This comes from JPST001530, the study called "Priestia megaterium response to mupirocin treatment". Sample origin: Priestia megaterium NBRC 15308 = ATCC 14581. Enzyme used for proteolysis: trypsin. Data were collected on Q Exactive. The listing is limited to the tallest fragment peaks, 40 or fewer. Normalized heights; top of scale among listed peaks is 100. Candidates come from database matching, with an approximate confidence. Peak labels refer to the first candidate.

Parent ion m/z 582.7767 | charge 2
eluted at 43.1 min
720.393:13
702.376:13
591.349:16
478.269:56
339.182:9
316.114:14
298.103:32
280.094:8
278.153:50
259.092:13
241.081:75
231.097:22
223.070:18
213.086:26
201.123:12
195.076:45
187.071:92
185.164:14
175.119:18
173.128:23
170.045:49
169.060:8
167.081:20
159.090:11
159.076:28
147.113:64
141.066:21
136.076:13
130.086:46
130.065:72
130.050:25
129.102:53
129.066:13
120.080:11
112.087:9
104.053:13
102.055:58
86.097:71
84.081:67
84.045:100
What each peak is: 147.113 y1 +K | 278.153 y2 +M | 478.269 y4 +SL | 591.349 y5 +I | 720.393 y6 +E | 259.092 b2 +EE | 316.114 b3 +G | 129.102 y1-H2O | 130.086 y1-NH3 | 241.081 b2-H2O | 298.103 b3-H2O | 102.055 a1 | 231.097 a2 | 159.076 int. EG-CO | 169.060 int. EG-H2O | 173.128 int. IS-CO | 187.071 int. EG | 201.123 int. IS | 84.045 Imm-E-H2O | 84.081 Imm-K-NH3 | 86.097 Imm-L/I | 104.053 Imm-M
Assignment: EEGEEISLMK
Confidence in the match: 99%
Alternatives: none
Theoretical neutral mass: 1163.5380 Da
Intensity explained: 70%
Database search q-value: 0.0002
Protein: FeS assembly ATPase SufC (sufC, A0A0B6A9V2)
Residues: 112-121
Taxon: Priestia megaterium
Measured neutral mass: 1163.539 Da